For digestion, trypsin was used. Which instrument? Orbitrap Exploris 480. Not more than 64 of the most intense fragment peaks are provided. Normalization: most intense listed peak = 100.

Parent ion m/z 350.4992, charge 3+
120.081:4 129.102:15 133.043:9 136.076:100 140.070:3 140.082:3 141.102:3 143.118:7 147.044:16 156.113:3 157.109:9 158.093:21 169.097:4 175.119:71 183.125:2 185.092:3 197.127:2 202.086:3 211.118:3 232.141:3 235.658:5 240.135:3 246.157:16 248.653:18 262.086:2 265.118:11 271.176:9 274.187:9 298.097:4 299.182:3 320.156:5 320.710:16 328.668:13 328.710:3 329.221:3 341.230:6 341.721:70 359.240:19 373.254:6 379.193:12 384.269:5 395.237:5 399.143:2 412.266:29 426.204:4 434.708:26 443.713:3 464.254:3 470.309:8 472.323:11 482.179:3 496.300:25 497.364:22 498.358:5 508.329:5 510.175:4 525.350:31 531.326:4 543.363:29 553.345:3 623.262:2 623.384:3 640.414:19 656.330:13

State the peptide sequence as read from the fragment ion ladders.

With m/z 350.4992 and charge 3+, the precursor has a neutral mass of 1048.476 Da.

y series from the C-terminal end, starting value H2O + H+ (19.018):
y1 175.119: +156.101 = R
y2 246.157: +71.038 = A
y3 359.240: +113.083 = L/I
y4 496.300: +137.060 = H
y5 656.330: +160.030 = C(+57.02)
From the final y ion to the full peptide (MH+): 393.15 = a stretch that the mass alone does not identify

Sequence with mass gaps: <gap 393.15>C(cam)HLAR. Any L could be I.

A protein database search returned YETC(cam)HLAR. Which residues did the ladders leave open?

YET accounts for the 393.15 gap (calc. 393.154).
The peptide's calculated mass is 1048.476 Da.

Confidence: high, 99%
What each peak is:
* 133.043 = C(cam) immonium
* 136.076 = Y immonium
* 157.109 = y1-H2O
* 158.093 = y1-NH3
* 175.119 = y1
* 246.157 = y2
* 248.653 = y4^2+
* 262.086 = internal-TC(cam)
* 265.118 = a2
* 298.097 = internal-C(cam)H
* 320.156 = y5-NH3^2+
* 328.668 = y5^2+
* 341.230 = y3-H2O
* 359.240 = y3
* 379.193 = y6^2+
* 399.143 = internal-TC(cam)H
* 434.708 = y7-H2O^2+
* 443.713 = y7^2+
* 496.300 = y4
* 656.330 = y5